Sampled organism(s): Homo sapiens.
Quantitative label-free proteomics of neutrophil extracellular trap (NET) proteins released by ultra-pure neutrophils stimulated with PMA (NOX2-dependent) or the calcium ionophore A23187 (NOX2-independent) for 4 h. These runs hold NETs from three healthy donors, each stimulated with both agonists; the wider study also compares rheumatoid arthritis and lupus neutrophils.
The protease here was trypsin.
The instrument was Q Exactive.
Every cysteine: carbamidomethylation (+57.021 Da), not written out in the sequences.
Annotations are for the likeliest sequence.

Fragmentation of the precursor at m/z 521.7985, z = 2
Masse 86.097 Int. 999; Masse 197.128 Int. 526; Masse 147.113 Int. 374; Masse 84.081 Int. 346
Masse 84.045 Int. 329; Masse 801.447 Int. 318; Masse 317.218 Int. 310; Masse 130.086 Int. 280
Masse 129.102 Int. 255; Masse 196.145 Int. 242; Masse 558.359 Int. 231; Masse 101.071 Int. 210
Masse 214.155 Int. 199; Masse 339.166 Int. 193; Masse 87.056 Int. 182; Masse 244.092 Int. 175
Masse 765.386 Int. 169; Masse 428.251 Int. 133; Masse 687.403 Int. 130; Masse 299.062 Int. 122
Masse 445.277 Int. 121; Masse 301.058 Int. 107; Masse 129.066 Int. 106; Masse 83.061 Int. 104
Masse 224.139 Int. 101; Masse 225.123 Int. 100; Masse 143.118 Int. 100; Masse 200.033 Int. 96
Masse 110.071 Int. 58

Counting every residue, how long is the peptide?
Length: 9 residues.

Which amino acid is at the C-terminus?
K = lysine.

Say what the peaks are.
| m/z | ion |
|---|---|
| 84.045 | immonium E-H2O |
| 84.081 | immonium K-NH3 |
| 86.097 | immonium L/I |
| 87.056 | immonium N |
| 101.071 | a1 |
| 129.102 | y1-H2O |
| 130.086 | y1-NH3 |
| 147.113 | y1 |
| 214.155 | a2 |
| 224.139 | b2-H2O |
| 225.123 | b2-NH3 |
| 244.092 | internal-NE |
| 317.218 | y3 |
| 339.166 | b3-NH3 |
| 428.251 | y4-NH3 |
| 445.277 | y4 |
| 558.359 | y5 |
| 687.403 | y6 |
| 765.386 | b7-H2O |
| 801.447 | y7 |

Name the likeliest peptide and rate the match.
QLNELQGLK [99%]

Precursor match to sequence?
Since the calculated m/z is 521.7982, the error works out to +0.6 ppm.

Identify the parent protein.
Lactotransferrin (LTF, P02788), residues 124 to 132.